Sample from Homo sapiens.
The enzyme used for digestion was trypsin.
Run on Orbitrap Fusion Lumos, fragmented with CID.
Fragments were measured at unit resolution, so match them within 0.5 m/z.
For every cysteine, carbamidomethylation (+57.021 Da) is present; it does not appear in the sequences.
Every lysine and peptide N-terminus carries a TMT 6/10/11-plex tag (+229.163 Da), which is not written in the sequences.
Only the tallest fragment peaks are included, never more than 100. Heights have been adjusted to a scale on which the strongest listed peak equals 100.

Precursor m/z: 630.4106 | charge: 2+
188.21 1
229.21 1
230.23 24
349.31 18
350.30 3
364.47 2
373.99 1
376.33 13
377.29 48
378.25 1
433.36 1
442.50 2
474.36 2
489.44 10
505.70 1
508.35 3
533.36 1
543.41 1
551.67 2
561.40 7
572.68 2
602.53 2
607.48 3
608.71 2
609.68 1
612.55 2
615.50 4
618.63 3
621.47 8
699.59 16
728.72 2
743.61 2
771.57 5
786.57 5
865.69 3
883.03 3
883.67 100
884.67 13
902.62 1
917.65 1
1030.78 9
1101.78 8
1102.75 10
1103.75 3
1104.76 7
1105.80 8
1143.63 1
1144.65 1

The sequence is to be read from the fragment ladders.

The precursor at m/z 630.4106, charge 2+, has a neutral mass of 1258.807 Da.

y series, reading in from the C-terminus, initial value water plus a proton (19.018):
y1 376.33: +357.31 = K(+229.16)
y2 489.44: +113.11 = L/I
y3 602.53: +113.09 = L/I
y4 699.59: +97.06 = P
y5 786.57: +86.98 = S
y6 883.67: +97.10 = P
What remains between the final y ion and the whole peptide (MH+)? 376.14 = F with the terminal +229.16

b series, read from the N-terminus, starting from a proton (1.007):
b1 377.29: +376.28 = F with the terminal +229.16
b2 474.36: +97.07 = P
b3 561.40: +87.04 = S
b5 771.57: +210.17 = possibly L/I + P (order not shown)
The gap from the last b ion to the whole peptide (MH+, less water) is 470.23, which corresponds to possibly K(+229.16) + L/I (order not shown)

Peptide matched to the spectrum: FPSPILK, computed mass 1258.805 Da. The ladders do not distinguish L from I.

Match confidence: 99%
Fragment annotation: 349.31 a1, 376.33 y1, 377.29 b1, 378.25 b1+i, 474.36 b2, 489.44 y2, 543.41 b3-18, 561.40 b3, 602.53 y3, 621.47 parent-18(2+), 699.59 y4, 771.57 b5, 786.57 y5, 865.69 y6-18, 883.67 y6